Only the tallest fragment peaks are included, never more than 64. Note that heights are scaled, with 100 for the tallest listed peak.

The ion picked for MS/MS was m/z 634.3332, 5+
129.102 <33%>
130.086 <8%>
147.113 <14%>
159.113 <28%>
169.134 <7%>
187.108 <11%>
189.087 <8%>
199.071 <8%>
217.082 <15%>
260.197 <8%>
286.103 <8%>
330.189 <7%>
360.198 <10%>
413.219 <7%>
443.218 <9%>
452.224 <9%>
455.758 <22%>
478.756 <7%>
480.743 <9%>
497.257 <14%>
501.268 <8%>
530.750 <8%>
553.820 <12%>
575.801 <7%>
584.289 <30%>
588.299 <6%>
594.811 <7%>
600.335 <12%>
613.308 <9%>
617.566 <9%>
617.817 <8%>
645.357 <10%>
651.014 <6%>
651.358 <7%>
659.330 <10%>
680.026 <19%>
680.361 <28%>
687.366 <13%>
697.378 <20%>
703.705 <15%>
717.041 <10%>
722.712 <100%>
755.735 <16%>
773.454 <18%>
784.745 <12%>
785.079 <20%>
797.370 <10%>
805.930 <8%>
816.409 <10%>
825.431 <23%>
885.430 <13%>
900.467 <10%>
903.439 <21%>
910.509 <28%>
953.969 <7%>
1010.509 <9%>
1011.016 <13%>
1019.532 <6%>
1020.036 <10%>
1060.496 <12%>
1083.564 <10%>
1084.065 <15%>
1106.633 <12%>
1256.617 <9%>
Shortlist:
1. KKEDVSESVGASGQRPVFC(+57.02)PVHKQEQLK: near certain
PTMs: carbamidomethylation on C19
Molecular formula: C136H223N41O44S
Monoisotopic mass: 3166.6193 Da
Precursor mass error: +3.2 ppm
Measured neutral mass: 3166.630 Da
Peak labels:
m/z 129.102: b2^2
m/z 130.086: y1-17
m/z 147.113: y1
m/z 159.113: int VS-28
m/z 187.108: int VS
m/z 189.087: int SE-28
m/z 199.071: int SE-18
m/z 217.082: int SE
m/z 260.197: y2
m/z 443.218: b8-18^2
m/z 452.224: b8^2
m/z 455.758: y7^2
m/z 501.268: b4
m/z 553.820: y9^2
m/z 600.335: b5
m/z 645.357: y5
m/z 651.014: y16^3
m/z 680.026: y17^3
m/z 680.361: y17^3 isotope
m/z 687.366: b6
m/z 703.705: y18^3
m/z 722.712: y19^3
m/z 755.735: y20^3
m/z 773.454: y6
m/z 784.745: y21^3
m/z 785.079: y21^3 isotope
m/z 816.409: b7
m/z 885.430: b8-18
m/z 903.439: b8
m/z 910.509: y7
m/z 1011.016: y17-17^2
m/z 1019.532: y17^2
m/z 1020.036: y17^2 isotope
m/z 1083.564: y19^2
m/z 1084.065: y19^2 isotope
m/z 1106.633: y9
m/z 1256.617: b13-18

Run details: In terms of species, the sample is from Homo sapiens. Recorded for this sample: clinical group: histologically normal; time: fetal; material: heart; extract: basic reversed-phase peptide fractionation; method: basic reversed-phase fractionation, LTQ Orbitrap Elite; fraction: 21. Proteins were proteolysed with trypsin. The fragments were produced by HCD.